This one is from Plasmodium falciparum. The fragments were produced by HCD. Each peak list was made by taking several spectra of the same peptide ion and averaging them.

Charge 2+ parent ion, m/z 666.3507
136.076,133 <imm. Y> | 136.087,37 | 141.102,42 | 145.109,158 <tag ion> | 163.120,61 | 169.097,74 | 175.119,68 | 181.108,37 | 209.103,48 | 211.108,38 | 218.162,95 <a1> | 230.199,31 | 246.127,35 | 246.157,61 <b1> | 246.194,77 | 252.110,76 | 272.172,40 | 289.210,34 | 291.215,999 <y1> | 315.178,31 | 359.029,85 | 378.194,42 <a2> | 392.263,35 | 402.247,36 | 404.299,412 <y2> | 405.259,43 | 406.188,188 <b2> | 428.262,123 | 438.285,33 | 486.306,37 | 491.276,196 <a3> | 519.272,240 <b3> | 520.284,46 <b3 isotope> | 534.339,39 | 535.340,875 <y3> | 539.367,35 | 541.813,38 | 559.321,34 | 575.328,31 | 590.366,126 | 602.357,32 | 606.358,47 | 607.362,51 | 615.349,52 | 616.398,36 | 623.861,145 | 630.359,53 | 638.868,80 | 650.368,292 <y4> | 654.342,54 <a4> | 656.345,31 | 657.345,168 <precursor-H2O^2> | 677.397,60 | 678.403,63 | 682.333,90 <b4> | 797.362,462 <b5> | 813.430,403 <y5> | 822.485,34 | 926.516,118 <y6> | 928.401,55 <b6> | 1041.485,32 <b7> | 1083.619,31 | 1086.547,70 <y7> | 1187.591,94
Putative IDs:
#1 [+144.1021]-TC[+57.0215]IYDMLK[+144.1021] - confident
Elemental formula: C53[13C]6H98N12[15N]2O16S2 | Residues whose order the peaks leave open: none